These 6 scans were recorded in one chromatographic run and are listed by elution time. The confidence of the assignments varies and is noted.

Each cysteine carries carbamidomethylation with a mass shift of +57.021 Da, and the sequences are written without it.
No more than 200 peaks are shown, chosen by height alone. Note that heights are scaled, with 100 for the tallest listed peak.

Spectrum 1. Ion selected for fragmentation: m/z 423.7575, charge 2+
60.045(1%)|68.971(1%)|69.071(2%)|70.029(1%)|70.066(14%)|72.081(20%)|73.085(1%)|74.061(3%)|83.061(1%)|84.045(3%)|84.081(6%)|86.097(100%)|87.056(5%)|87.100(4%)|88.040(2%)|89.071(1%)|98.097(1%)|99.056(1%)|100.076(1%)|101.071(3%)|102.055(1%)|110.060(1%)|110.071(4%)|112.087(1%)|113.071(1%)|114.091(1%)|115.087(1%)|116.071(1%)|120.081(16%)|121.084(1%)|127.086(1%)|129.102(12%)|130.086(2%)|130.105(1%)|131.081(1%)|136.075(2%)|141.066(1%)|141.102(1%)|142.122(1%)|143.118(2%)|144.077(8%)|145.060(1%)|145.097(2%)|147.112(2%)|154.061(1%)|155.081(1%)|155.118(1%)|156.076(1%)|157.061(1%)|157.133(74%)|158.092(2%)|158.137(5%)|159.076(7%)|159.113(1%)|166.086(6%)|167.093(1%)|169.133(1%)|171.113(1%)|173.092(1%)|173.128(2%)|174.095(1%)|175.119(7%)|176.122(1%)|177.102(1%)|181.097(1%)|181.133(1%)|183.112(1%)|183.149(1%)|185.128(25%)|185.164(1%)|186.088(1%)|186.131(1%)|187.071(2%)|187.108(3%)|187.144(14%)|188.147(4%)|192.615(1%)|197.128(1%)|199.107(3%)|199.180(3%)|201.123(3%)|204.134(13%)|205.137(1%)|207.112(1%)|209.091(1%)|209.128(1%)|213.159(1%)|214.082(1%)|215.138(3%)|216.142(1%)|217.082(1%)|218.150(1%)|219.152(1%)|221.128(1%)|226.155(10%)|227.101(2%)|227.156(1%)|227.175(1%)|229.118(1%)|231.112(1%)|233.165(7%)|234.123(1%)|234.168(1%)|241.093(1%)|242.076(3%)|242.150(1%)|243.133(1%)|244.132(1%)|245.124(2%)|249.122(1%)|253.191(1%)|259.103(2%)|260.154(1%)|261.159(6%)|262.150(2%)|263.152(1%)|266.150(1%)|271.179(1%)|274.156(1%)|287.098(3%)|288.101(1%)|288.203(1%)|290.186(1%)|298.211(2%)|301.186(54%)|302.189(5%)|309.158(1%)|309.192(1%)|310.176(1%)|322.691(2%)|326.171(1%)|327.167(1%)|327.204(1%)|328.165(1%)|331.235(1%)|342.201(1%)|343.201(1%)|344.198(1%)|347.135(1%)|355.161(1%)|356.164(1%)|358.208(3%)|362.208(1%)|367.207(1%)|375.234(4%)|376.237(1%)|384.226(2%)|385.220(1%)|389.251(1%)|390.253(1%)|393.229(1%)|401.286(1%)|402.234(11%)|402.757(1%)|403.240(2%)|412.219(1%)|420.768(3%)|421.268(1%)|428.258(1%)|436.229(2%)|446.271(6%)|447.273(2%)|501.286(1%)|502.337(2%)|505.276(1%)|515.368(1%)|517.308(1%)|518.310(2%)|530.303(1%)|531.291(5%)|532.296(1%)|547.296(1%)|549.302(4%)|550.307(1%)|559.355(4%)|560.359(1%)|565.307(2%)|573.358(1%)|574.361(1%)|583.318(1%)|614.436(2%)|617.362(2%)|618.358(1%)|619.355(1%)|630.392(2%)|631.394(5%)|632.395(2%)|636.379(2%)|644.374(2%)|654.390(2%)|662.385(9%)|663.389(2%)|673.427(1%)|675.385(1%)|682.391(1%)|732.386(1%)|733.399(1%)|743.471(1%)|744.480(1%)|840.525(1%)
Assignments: nothing assigned
Likeliest peptide: unidentified

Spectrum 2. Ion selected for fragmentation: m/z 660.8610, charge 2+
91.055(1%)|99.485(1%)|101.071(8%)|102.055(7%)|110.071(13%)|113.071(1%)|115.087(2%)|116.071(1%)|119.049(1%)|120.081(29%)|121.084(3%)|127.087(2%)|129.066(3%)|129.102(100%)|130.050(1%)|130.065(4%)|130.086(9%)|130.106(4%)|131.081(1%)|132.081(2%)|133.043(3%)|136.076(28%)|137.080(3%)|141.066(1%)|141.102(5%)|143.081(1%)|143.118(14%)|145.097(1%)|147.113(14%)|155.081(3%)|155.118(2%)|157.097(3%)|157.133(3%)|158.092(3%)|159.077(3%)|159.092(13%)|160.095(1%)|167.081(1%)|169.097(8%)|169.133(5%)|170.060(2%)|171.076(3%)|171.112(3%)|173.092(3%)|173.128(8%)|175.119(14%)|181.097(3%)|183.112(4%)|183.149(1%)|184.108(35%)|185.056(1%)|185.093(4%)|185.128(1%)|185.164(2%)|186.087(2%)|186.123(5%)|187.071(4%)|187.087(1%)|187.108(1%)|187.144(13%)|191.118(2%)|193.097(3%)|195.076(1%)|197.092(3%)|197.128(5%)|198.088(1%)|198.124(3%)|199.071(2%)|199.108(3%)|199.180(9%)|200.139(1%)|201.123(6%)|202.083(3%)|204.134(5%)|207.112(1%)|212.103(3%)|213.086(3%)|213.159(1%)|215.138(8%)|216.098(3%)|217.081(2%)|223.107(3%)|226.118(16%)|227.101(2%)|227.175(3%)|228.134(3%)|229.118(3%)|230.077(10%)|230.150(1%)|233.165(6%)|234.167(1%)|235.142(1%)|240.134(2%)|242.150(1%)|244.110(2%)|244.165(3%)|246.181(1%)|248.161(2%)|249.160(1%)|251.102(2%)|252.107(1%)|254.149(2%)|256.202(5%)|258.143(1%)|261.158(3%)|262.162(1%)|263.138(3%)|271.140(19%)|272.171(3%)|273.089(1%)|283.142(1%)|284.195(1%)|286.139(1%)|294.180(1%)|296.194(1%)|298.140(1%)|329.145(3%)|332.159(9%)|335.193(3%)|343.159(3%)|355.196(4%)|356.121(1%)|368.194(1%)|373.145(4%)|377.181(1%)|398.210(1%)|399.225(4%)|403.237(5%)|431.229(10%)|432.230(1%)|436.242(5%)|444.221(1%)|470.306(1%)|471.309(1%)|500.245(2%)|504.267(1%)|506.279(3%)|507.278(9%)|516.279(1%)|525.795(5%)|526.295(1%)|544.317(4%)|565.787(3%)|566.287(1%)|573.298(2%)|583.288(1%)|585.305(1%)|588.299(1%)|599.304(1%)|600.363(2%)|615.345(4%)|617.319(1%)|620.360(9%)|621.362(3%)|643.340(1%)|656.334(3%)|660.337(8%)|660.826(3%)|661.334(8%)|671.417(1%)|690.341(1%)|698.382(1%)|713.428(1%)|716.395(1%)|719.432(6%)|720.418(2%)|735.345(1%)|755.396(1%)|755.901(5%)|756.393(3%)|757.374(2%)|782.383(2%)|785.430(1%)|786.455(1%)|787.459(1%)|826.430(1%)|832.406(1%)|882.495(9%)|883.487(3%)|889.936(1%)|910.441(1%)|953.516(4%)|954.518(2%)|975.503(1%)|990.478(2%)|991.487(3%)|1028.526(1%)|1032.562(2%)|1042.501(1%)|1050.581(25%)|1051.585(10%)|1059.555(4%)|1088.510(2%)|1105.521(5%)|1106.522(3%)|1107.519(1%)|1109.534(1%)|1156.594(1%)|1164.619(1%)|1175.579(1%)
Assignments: nothing assigned
Likeliest peptide: no confident match

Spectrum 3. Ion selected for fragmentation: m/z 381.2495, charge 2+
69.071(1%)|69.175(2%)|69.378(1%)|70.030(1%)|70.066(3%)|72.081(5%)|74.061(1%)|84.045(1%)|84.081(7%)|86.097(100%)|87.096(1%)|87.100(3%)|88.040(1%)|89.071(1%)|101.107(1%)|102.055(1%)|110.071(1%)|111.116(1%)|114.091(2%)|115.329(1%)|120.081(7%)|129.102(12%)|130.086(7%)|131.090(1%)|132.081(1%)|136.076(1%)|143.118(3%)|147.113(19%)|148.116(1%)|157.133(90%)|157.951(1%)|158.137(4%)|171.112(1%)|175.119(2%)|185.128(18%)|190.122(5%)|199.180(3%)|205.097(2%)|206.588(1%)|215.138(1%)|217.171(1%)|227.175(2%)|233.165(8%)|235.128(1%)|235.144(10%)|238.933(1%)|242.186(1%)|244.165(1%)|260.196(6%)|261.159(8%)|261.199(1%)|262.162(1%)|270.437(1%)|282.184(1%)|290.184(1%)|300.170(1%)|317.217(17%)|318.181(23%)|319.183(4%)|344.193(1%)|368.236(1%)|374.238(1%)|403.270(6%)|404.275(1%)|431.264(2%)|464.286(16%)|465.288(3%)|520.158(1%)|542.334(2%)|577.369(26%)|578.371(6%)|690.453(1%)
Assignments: Imm-L/I 86.097, a2 157.133, y5 577.369, int LFG 318.181, y1 147.113, b2 185.128, y3 317.217, y4 464.286, y1-H2O 129.102, int LF-CO 233.165, int LF 261.159, Imm-K-NH3 84.081, Imm-F 120.081, y1-NH3 130.086, y5 M+1 578.371, y2 260.196, a2 M+1 158.137, int LFG M+1 319.183, int IL-CO 199.180, y4 M+1 465.288, Imm-L/I M+1 87.100, int GL-CO 143.118, int FG 205.097, int ILFG 431.264, int IL 227.175, y6 690.453, y2-H2O 242.186, int LF M+1 262.162, y1 M+1 148.116, y2 M+1 261.199, int GL 171.112, Imm-K 101.107, y1-NH3 M+1 131.090
Likeliest peptide: AILFGLK - confident, 98%

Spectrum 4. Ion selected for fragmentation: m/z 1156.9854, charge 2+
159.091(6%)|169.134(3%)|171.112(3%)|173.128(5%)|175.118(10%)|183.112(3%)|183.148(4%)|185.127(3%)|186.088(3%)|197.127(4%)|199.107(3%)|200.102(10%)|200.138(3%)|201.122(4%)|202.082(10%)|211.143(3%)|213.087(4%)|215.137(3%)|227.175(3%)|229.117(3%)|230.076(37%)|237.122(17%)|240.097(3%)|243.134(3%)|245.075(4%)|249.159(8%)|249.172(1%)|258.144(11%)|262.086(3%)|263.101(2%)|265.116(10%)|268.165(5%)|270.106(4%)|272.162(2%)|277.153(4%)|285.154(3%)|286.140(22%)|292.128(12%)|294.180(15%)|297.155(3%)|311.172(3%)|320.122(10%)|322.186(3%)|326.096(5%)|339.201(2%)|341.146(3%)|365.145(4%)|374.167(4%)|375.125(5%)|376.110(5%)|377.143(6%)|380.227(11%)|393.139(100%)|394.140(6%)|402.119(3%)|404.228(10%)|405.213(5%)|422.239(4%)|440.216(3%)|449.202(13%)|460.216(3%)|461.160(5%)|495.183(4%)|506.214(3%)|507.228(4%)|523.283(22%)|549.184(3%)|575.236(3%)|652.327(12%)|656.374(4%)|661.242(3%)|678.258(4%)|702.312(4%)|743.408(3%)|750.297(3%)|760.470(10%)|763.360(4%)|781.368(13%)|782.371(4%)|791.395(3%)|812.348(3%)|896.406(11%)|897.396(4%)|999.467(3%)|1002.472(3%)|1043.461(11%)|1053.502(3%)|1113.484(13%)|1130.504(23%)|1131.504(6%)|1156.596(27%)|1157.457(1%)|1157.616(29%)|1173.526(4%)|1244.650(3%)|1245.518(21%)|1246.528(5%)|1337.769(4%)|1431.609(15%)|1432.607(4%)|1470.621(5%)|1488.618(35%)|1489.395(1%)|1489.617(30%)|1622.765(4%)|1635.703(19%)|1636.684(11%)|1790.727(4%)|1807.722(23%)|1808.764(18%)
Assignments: nothing assigned
Likeliest peptide: unidentified

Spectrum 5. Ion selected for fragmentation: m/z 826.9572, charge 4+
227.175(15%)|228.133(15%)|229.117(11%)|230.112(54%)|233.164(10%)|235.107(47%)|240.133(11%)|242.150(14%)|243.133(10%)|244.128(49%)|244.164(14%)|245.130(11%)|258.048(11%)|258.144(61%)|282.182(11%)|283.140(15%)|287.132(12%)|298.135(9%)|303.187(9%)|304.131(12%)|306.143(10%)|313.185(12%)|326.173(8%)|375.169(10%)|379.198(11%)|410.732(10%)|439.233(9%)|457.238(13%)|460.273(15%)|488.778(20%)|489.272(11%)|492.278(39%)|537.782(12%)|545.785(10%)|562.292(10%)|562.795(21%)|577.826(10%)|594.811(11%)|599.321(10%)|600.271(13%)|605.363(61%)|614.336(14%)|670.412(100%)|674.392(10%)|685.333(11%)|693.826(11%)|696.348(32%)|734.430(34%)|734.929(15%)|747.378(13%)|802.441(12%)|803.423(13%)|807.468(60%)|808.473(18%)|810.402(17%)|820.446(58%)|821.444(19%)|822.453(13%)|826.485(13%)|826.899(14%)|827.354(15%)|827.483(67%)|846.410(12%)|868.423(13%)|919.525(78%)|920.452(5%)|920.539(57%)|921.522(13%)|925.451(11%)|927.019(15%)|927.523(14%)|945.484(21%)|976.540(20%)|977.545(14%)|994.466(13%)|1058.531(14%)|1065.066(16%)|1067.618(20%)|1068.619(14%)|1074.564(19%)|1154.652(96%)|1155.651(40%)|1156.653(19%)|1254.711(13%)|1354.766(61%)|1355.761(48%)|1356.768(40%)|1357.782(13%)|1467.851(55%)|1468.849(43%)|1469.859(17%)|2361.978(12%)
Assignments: nothing assigned
Likeliest peptide: unknown

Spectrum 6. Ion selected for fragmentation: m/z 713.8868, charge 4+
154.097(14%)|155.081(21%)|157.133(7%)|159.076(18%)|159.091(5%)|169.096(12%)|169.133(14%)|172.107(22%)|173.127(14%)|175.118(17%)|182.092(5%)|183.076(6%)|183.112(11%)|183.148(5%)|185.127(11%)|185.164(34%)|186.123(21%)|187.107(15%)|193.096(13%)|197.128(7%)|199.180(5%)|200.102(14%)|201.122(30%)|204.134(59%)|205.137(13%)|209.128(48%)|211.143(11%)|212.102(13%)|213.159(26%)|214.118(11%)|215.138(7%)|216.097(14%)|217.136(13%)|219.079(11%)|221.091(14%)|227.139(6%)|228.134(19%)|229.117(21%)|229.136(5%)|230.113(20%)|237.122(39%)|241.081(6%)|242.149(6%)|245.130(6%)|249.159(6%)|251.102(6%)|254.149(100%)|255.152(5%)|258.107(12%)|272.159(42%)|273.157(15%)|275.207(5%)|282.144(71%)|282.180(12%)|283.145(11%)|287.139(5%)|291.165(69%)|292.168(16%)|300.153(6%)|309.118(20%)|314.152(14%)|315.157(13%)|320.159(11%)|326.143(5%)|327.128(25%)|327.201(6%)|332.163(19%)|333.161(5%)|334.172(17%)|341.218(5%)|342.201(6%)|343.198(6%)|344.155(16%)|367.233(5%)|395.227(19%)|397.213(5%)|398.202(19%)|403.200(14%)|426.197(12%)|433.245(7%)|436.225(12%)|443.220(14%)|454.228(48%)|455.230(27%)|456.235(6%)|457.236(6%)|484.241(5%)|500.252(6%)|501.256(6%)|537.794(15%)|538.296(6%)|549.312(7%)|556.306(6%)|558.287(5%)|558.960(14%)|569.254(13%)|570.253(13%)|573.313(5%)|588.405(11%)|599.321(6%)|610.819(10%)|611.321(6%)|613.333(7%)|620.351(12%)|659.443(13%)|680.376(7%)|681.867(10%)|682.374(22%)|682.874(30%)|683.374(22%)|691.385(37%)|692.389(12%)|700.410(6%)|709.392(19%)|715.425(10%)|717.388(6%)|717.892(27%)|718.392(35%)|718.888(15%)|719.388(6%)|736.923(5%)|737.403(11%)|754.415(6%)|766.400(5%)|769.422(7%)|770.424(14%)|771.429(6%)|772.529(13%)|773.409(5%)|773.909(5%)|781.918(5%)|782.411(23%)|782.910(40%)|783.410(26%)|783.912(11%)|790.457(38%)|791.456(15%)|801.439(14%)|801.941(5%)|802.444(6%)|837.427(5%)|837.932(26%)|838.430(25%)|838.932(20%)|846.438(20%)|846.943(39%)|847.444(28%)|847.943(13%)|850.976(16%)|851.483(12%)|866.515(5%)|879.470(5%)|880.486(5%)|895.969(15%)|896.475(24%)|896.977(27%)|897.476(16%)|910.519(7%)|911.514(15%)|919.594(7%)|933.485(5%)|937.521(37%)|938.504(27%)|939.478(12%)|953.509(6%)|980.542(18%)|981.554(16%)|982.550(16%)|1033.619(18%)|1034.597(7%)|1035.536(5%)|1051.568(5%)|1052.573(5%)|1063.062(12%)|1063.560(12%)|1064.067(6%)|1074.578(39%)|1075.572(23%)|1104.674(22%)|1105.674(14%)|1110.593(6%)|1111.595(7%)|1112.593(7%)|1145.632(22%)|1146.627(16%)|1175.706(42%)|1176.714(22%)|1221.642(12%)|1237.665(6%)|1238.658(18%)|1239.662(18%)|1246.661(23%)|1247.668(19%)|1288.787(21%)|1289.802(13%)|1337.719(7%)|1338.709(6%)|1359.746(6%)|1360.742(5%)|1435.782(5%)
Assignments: nothing assigned
Likeliest peptide: none found

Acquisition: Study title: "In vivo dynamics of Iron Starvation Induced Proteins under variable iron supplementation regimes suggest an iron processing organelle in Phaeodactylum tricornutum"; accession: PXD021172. Origin (species): Phaeodactylum tricornutum. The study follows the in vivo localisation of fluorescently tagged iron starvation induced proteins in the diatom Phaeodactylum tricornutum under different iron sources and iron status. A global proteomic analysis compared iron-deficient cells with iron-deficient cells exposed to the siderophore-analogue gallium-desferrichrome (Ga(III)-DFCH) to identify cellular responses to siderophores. Experimental condition: material: cells. The digesting enzyme was trypsin. These spectra were measured on Q Exactive Plus.